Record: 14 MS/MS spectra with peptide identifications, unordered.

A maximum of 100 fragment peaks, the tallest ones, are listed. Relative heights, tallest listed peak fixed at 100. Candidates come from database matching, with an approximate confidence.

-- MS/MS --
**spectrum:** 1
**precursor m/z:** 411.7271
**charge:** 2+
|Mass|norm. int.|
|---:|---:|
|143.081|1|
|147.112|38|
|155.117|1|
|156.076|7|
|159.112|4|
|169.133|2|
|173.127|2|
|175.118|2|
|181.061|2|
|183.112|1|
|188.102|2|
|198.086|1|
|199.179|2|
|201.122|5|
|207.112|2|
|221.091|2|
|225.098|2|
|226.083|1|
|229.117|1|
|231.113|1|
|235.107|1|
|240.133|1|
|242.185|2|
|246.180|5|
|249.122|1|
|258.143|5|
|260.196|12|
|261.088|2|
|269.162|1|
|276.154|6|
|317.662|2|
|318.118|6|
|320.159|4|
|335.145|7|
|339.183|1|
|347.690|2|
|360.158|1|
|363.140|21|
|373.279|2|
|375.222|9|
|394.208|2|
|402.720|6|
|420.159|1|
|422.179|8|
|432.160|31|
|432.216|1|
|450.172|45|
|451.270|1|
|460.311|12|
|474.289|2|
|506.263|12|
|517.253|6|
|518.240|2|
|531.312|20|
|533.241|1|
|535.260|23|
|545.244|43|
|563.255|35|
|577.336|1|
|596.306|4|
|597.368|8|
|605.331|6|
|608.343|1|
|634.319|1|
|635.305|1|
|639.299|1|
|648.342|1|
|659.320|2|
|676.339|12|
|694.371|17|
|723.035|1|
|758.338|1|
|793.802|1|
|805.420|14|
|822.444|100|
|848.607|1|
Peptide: [Gln->pyro-Glu]-QNHSILK, probability 0.99
Theoretical neutral mass: 821.4396 Da | Bonds covered: 5 of 6 | From protein: BAG family molecular chaperone regulator 5 (BAG5, Q9UL15) | Protein positions: 272-278 | Protein's organism: Homo sapiens
Annotated peaks:
- y1, 147.112
- internal-SI-CO, 173.127
- internal-SI-H2O, 183.112
- a2, 198.086
- internal-SI, 201.122
- internal-HS, 225.098
- b2, 226.083
- y2-H2O, 242.185
- y2, 260.196
- a3, 335.145
- b3, 363.140
- y3, 373.279
- precursor-H2O++, 402.720
- a4, 422.179
- b4-H2O, 432.160
- b4, 450.172
- y4, 460.311
- a5, 535.260
- b5-H2O, 545.244
- b5, 563.255
- y5, 597.368
- a6, 648.342
- b6, 676.339
- precursor, 822.444

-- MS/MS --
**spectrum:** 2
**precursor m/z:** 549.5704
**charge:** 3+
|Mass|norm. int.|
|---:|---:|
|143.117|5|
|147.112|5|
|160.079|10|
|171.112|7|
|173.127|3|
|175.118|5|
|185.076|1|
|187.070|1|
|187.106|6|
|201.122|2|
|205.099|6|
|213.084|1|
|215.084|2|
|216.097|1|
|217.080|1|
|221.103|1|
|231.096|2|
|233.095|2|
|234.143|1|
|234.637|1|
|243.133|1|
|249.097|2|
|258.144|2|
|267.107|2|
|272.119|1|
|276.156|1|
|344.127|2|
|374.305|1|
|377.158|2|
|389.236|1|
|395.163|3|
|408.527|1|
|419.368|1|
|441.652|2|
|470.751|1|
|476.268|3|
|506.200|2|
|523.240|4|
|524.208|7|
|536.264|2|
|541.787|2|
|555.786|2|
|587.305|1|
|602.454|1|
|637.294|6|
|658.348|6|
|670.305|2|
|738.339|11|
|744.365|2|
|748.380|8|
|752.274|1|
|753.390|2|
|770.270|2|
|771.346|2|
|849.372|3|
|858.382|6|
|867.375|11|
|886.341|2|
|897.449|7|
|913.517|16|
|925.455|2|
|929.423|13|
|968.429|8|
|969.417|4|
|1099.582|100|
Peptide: EHQEMDEGSQSLEK, probability 0.90
Theoretical neutral mass: 1645.6890 Da | Bonds covered: 9 of 13 | From protein: Protein ELYS (AHCTF1, Q8WYP5) | Protein positions: 1287-1300 | Protein's organism: Homo sapiens
Annotated peaks:
- y1, 147.112
- b2-H2O, 249.097
- y2-H2O, 258.144
- b2, 267.107
- y2, 276.156
- b3-H2O, 377.158
- y3, 389.236
- b3, 395.163
- b7-NH3++, 441.652
- y4, 476.268
- b4-H2O, 506.200
- b4, 524.208
- y5-NH3, 587.305
- y7, 748.380
- b6-H2O, 752.274
- b6, 770.270

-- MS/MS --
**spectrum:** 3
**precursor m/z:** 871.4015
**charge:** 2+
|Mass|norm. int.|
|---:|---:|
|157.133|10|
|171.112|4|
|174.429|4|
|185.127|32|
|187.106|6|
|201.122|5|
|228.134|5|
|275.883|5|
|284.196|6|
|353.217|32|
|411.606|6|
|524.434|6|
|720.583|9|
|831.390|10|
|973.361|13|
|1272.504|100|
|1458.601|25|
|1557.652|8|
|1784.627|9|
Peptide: ALVSVGEICQDYDSDK, probability 0.90
Theoretical neutral mass: 1740.7876 Da | Bonds covered: 4 of 15 | From protein: Copine-7 (CPNE7, Q9UBL6) | Protein positions: 416-431 | Protein's organism: Homo sapiens
Annotated peaks:
- a2, 157.133
- b2, 185.127
- internal-VS, 187.106
- b3, 284.196
- b4-H2O, 353.217
- y8, 973.361
- y11, 1272.504
- y13, 1458.601
- y14, 1557.652

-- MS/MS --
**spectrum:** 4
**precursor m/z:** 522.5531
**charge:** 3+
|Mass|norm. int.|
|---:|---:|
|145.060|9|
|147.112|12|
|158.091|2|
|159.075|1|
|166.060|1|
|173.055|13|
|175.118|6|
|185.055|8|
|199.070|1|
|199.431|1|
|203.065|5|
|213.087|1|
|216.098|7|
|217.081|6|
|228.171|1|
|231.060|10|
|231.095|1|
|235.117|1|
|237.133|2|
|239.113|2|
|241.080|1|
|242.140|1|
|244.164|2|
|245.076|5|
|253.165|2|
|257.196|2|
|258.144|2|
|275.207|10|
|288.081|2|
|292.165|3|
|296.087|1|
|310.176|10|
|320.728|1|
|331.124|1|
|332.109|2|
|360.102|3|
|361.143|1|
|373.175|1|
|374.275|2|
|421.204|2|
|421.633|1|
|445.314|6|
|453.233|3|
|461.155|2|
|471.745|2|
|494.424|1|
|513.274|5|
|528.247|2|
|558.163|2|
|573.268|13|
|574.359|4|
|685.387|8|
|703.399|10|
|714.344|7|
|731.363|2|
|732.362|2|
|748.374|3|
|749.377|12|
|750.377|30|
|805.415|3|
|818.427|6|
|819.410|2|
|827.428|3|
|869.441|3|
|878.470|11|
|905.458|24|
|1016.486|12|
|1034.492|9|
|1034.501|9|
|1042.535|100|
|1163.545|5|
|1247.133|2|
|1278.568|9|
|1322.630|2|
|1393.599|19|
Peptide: GDDDEESDEEAVKK, probability 0.99
Theoretical neutral mass: 1564.6377 Da | Bonds covered: 12 of 13 | From protein: U4/U6 small nuclear ribonucleoprotein Prp3 (PRPF3, O43395) | Protein positions: 613-626 | Protein's organism: Homo sapiens
Annotated peaks:
- a2, 145.060
- y1, 147.112
- b2, 173.055
- y2-H2O, 257.196
- y2, 275.207
- b3, 288.081
- internal-ESD, 332.109
- internal-DDE, 360.102
- y3, 374.275
- y4, 445.314
- y8++, 453.233
- internal-DEES, 461.155
- y10-H2O++, 573.268
- y5, 574.359
- y6-H2O, 685.387
- y6, 703.399
- y7, 818.427
- y8, 905.458
- y9-H2O, 1016.486
- y9, 1034.501
- y10, 1163.545
- y11, 1278.568
- y12, 1393.599

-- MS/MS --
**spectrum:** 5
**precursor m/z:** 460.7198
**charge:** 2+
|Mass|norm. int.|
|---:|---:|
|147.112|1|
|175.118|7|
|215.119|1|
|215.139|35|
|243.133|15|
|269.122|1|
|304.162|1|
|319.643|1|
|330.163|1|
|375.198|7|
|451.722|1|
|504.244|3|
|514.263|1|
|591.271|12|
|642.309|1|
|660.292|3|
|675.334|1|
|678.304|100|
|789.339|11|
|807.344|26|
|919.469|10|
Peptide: LESSEAER, probability 0.99
Theoretical neutral mass: 919.4247 Da | Bonds covered: 7 of 7 | From protein: Ankycorbin (RAI14, Q9P0K7) | Protein positions: 445-452 | Protein's organism: Homo sapiens
Annotated peaks:
- y1, 175.118
- a2, 215.139
- b2, 243.133
- y2, 304.162
- b3, 330.163
- y3, 375.198
- y4, 504.244
- y5, 591.271
- y6-H2O, 660.292
- y6, 678.304
- y7-H2O, 789.339
- y7, 807.344

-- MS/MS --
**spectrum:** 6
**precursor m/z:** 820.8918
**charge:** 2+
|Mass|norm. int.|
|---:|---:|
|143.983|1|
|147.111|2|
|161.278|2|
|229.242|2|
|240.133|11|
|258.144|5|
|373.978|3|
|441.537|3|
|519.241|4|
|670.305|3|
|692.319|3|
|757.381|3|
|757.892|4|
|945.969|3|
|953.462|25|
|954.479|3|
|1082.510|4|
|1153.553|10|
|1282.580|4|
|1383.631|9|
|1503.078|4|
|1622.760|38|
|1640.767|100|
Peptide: EKTEAEPTHVNEEK, probability 0.99
Theoretical neutral mass: 1639.7689 Da | Bonds covered: 7 of 13 | From protein: A-kinase anchor protein 12 (AKAP12, Q02952) | Protein positions: 1344-1357 | Protein's organism: Homo sapiens
Annotated peaks:
- y1, 147.111
- b2-H2O, 240.133
- b2, 258.144
- y4, 519.241
- b6-H2O, 670.305
- y12++, 692.319
- y8, 953.462
- y9, 1082.510
- y10, 1153.553
- y11, 1282.580
- y12, 1383.631
- precursor, 1640.767

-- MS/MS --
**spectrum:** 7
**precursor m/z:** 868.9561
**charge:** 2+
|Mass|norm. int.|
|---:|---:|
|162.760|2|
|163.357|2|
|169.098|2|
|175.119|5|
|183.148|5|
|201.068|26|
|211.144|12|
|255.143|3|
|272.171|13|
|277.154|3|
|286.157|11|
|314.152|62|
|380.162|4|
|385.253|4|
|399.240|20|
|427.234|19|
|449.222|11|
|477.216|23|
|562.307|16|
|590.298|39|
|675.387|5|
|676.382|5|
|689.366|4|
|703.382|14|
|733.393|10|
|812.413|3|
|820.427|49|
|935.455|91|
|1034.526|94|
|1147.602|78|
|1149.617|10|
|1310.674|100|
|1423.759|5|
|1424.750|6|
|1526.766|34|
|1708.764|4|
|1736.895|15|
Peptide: LPCIYLVDSGGAYLPR, probability 0.99
Theoretical neutral mass: 1735.8967 Da | Bonds covered: 13 of 15 | From protein: Methylcrotonoyl-CoA carboxylase beta chain, mitochondrial (MCCC2, Q9HCC0) | Protein positions: 165-180 | Protein's organism: Homo sapiens
Annotated peaks:
- y1, 175.119
- a2, 183.148
- internal-PC, 201.068
- b2, 211.144
- y2-NH3, 255.143
- y2, 272.171
- internal-IY, 277.154
- a3, 286.157
- b3, 314.152
- internal-CIY, 380.162
- y3, 385.253
- a4, 399.240
- b4, 427.234
- internal-PCIY, 477.216
- a5, 562.307
- b5, 590.298
- a6, 675.387
- y6, 676.382
- internal-PCIYLV, 689.366
- b6, 703.382
- y7, 733.393
- y15++, 812.413
- y8, 820.427
- y9, 935.455
- y10, 1034.526
- y11, 1147.602
- y12, 1310.674
- y13, 1423.759
- y13 13C, 1424.750
- y14, 1526.766
- precursor, 1736.895

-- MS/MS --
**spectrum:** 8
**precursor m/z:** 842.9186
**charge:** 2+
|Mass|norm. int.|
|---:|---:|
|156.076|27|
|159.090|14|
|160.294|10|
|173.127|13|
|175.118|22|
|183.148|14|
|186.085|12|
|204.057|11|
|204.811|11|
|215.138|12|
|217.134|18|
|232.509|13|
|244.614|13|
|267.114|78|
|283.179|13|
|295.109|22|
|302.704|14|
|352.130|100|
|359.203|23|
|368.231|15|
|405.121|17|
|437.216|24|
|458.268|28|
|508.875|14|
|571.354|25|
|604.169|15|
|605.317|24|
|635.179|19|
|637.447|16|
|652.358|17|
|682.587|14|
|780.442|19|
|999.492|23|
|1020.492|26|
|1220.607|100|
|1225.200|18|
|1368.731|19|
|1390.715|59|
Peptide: MYGISLCQAILDETK, probability 0.90
Theoretical neutral mass: 1683.8212 Da | Bonds covered: 4 of 14 | From protein: Annexin A1 (ANXA1, P04083) | Protein positions: 318-332 | Protein's organism: Homo sapiens
Annotated peaks:
- a2, 267.114
- b2, 295.109
- b3, 352.130
- y9, 1020.492
- y11, 1220.607
- y13, 1390.715

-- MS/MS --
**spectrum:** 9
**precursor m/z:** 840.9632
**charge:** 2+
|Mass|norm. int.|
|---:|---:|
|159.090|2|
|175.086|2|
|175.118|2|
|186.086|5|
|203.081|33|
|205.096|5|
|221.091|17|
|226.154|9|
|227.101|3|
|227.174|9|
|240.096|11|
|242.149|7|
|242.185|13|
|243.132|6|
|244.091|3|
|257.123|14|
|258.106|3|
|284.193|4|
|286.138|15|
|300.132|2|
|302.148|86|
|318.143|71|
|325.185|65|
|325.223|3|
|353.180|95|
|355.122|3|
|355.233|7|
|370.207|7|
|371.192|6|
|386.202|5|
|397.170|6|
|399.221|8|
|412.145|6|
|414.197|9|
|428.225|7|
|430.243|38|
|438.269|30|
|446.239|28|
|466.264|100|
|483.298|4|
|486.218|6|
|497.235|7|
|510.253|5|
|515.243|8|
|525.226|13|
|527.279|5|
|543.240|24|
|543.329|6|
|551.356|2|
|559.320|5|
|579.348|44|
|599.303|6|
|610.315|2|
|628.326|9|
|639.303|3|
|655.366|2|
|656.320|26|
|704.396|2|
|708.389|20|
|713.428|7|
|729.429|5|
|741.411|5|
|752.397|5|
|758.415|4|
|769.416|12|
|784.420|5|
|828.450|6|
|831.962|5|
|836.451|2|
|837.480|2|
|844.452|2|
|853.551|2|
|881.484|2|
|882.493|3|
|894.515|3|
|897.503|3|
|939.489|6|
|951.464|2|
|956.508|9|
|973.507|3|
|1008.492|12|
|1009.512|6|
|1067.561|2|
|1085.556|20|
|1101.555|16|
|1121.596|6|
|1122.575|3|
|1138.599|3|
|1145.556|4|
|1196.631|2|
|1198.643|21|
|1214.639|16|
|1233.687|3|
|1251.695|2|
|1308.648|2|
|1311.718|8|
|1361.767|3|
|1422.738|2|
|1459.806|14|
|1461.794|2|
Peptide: GGAALLCLSALLAHASGR, probability 0.85
Theoretical neutral mass: 1679.9141 Da | Bonds covered: 6 of 17 | From protein: Transmembrane protein 132E (TMEM132E, Q6IEE7) | Protein positions: 9-26 | Protein's organism: Homo sapiens
Annotated peaks:
- y1, 175.118
- b3, 186.086
- b4, 257.123
- y3-NH3, 302.148
- b5, 370.207
- b6, 483.298
- y5, 527.279
- y14-NH3++, 704.396
- precursor-H2O++, 831.962
- y12, 1198.643
- y13, 1311.718

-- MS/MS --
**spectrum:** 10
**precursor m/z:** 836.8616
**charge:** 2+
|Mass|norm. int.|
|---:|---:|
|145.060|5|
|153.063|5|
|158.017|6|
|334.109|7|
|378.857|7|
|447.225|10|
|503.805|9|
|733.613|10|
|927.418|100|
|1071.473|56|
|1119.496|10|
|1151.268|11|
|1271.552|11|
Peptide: SGEQAEGSPGGPGDSQGR, probability 0.90
Theoretical neutral mass: 1671.7085 Da | Bonds covered: 5 of 17 | From protein: Cyclin-dependent kinase inhibitor 1 (CDKN1A, P38936) | Protein positions: 123-140 | Protein's organism: Homo sapiens
Annotated peaks:
- b2, 145.060
- y4, 447.225
- y10, 927.418
- y12, 1071.473
- y14, 1271.552

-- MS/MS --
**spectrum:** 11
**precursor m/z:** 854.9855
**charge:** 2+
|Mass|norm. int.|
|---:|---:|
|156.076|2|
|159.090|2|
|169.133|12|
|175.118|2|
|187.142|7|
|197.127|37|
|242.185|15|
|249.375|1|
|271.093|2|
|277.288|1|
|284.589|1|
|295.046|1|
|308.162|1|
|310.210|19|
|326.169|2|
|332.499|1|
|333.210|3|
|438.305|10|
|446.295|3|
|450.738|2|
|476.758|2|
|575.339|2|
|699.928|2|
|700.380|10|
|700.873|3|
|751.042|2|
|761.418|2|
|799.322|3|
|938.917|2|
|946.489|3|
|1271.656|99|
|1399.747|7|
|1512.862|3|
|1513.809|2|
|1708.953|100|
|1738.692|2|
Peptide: VPIKWM[Oxidation]ALESILHR, probability 0.90
Theoretical neutral mass: 1707.9494 Da | Bonds covered: 4 of 13 | From protein: Epidermal growth factor receptor (EGFR, P00533) | Protein positions: 876-889 | Protein's organism: Homo sapiens
Annotated peaks:
- Imm-W, 159.090
- a2, 169.133
- y1, 175.118
- b2, 197.127
- internal-IK, 242.185
- b3, 310.210
- b4, 438.305
- y11++, 700.380
- y10, 1271.656
- y11, 1399.747
- precursor, 1708.953

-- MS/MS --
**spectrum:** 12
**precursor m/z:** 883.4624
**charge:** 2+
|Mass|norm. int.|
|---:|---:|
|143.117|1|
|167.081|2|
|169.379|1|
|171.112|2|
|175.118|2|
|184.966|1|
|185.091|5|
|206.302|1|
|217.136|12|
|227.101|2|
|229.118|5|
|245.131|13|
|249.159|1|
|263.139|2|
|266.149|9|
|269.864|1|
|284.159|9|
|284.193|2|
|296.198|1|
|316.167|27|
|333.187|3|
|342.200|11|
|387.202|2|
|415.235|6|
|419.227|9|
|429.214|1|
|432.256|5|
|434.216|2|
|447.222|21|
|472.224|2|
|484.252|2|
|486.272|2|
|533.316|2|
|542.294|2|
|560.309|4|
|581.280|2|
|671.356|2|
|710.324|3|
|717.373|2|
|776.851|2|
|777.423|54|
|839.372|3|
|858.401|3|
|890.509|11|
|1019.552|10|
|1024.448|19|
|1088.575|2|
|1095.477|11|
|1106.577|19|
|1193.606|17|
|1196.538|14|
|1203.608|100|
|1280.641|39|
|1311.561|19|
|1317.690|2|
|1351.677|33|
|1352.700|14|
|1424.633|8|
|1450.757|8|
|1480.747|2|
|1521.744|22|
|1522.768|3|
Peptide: MLAVASSSEIPTFVTGR, probability 0.99
Theoretical neutral mass: 1764.9080 Da | Bonds covered: 12 of 16 | From protein: Cullin-9 (CUL9, Q8IWT3) | Protein positions: 800-816 | Protein's organism: Homo sapiens
Annotated peaks:
- internal-AV-CO, 143.117
- internal-AV, 171.112
- y1, 175.118
- a2, 217.136
- b2, 245.131
- internal-LAV, 284.193
- b3, 316.167
- y3, 333.187
- b4, 415.235
- y4, 432.256
- b5, 486.272
- y7, 777.423
- b9-H2O, 858.401
- y8, 890.509
- y9, 1019.552
- y10-H2O, 1088.575
- y10, 1106.577
- y11, 1193.606
- y12, 1280.641
- y13, 1351.677
- y14, 1450.757

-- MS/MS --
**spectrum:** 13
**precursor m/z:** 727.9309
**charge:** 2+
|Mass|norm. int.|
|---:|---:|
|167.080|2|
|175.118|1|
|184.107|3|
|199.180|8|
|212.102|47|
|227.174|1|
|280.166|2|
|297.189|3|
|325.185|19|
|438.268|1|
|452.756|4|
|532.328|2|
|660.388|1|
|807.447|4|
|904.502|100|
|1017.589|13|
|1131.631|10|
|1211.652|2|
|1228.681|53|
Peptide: LLPLVHQCYLKK, probability 0.85
Theoretical neutral mass: 1453.8479 Da | Bonds covered: 3 of 11 | From protein: Glutaredoxin-2, mitochondrial (GLRX2, Q9NS18) | Protein positions: 146-157 | Protein's organism: Homo sapiens
Annotated peaks:
- a2, 199.180
- b2, 227.174
- b8++, 452.756
- b8, 904.502
- y9, 1131.631
- y10-NH3, 1211.652
- y10, 1228.681

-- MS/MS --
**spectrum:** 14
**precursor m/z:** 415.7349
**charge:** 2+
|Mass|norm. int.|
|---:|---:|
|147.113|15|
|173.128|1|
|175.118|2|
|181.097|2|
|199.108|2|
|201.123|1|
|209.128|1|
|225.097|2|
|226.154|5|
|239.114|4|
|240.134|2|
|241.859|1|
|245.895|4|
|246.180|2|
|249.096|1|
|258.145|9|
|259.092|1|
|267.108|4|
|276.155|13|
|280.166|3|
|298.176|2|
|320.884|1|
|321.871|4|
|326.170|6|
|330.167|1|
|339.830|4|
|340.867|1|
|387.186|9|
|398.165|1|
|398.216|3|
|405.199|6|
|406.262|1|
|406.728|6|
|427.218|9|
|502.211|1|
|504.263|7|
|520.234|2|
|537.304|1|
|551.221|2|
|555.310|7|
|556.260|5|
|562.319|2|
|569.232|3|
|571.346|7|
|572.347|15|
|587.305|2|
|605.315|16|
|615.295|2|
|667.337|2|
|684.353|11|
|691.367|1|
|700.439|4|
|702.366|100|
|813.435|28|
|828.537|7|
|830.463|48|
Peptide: KPTVEEK, probability 0.99
Theoretical neutral mass: 829.4545 Da | Bonds covered: 6 of 6 | From protein: E3 SUMO-protein ligase RanBP2 (RANBP2, P49792) | Protein positions: 2717-2723 | Protein's organism: Homo sapiens
Annotated peaks:
- y1, 147.113
- internal-TV-CO, 173.128
- internal-PT-H2O, 181.097
- internal-PT, 199.108
- internal-TV, 201.123
- b2-NH3, 209.128
- b2, 226.154
- y2-H2O, 258.145
- internal-EE, 259.092
- y2, 276.155
- internal-PTV-H2O, 280.166
- internal-PTV, 298.176
- internal-TVE, 330.167
- y3-H2O, 387.186
- y3, 405.199
- precursor-H2O++, 406.728
- internal-PTVE, 427.218
- y4, 504.263
- b5-H2O, 537.304
- b5, 555.310
- internal-PTVEE, 556.260
- y5-H2O, 587.305
- y5, 605.315
- b6-NH3, 667.337
- b6, 684.353
- y6, 702.366
- precursor, 830.463

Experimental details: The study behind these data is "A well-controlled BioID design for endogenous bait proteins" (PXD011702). The specimen is from Homo sapiens. The study develops a BioID proximity-labelling design for endogenous p53 in which a T2A-BirA* module is knocked into the TP53 locus and a base editor converts T2A cleavage into a p53-BirA* fusion, giving isogenic control and bait populations. Endogenous-design samples are compared with forced overexpression of p53-BirA* and parental controls by label-free quantification after doxorubicin treatment, in biological triplicate. Cleavage enzyme: trypsin. Mass spectrometer used: Q Exactive. Charge deconvolution was applied to those fragments whose charge was readable.